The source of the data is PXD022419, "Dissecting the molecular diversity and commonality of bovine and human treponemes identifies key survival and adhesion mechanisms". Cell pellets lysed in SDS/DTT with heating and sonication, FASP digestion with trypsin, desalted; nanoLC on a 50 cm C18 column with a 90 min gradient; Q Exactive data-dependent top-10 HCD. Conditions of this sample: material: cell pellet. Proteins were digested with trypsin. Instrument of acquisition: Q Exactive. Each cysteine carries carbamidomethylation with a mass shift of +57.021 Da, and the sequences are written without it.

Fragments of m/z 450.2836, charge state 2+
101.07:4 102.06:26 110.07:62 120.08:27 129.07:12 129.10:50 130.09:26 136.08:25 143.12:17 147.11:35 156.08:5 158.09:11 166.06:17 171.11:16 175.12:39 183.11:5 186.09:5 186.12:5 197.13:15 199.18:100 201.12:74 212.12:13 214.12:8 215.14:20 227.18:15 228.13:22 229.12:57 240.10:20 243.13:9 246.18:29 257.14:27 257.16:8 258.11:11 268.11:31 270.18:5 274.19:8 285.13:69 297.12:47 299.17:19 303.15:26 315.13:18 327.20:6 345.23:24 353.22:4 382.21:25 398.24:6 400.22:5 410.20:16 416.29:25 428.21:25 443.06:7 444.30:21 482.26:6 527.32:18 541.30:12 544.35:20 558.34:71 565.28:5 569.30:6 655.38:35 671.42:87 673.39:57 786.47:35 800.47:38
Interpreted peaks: 199.18 is a2 | 673.39 is y6 | 129.10 is y1-H2O | 297.12 is internal EQG-H2O | 147.11 is y1 | 786.47 is y7 | 655.38 is y6-H2O | 246.18 is y2 | 102.06 is immonium E | 130.09 is y1-NH3 | 416.29 is y4 | 428.21 is internal LEQG | 544.35 is y5 | 299.17 is internal QGL | 527.32 is y5-NH3 | 315.13 is internal EQG | 227.18 is b2 | 541.30 is b5 | 398.24 is internal QGLV | 270.18 is internal GLV | 101.07 is immonium Q
Candidate sequences:
1) LLEQGLVK - 99%
Formula: C41H74N10O12; Theoretical neutral mass: 898.5488 Da; Precursor mass error: +4.3 ppm; Intensity explained: 38%; Backbone bonds with an ion: 7 of 7; Observed mass: 898.553 Da; Residues whose order the peaks leave open: none
Probably co-isolated: VEINVAVR, charge 2, m/z 450.27; its peaks: 175.12 is y1 | 229.12 is b2 | 274.19 is y2 | 345.23 is y3 | 444.30 is y4 | 558.34 is y5 | 671.42 is y6 | 800.47 is y7